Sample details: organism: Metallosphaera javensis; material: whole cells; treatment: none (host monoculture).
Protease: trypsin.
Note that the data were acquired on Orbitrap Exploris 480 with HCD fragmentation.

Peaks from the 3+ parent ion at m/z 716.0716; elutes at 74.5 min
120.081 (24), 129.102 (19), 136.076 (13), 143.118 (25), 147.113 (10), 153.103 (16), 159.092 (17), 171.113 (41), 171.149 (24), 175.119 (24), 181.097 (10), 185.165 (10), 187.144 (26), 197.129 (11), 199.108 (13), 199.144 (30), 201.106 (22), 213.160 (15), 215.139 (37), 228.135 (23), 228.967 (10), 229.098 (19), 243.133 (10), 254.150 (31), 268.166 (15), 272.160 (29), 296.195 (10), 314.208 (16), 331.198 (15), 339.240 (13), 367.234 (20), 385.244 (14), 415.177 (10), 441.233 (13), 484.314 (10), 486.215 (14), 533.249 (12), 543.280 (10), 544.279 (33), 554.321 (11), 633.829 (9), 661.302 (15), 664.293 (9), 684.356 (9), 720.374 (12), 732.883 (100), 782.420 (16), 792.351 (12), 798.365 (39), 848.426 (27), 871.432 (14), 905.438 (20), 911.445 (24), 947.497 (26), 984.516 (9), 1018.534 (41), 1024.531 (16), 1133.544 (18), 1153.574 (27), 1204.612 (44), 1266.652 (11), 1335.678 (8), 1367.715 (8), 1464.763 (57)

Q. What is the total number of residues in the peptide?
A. Length: 19 residues.

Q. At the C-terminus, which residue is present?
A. R (arginine).

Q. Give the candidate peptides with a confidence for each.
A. VATLVVVPTIELLHQWGDR [99%]

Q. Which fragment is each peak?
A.
175.119 y1+
533.249 y4+
661.302 y5+
798.365 y6+
911.445 y7+
1024.531 y8+
1153.574 y9+
1266.652 y10+
633.829 y10++
1367.715 y11+
684.356 y11++
1464.763 y12+
732.883 y12++
782.420 y13++
171.113 b2+
272.160 b3+
385.244 b4+
484.314 b5+
153.103 b2-H2O+
254.150 b3-H2O+
367.234 b4-H2O+
143.118 a2+
171.149 int. VV-CO
181.097 int. PT-H2O
185.165 int. LV-CO
187.144 int. TL-CO
197.129 int. VP
199.108 int. PT
199.144 int. VV
213.160 int. LV
215.139 int. TL
243.133 int. IE
296.195 int. VVP
314.208 int. TLV
441.233 int. PTIE
554.321 int. PTIEL
159.092 immonium W
Apparently also in the isolation window: GGLADLLQDWSEK, 2+, precursor 716.36. Ions: y1+ 147.113, b3+ 228.135, y5+ 664.293, y6+ 792.351, y7+ 905.438, y9+ 1133.544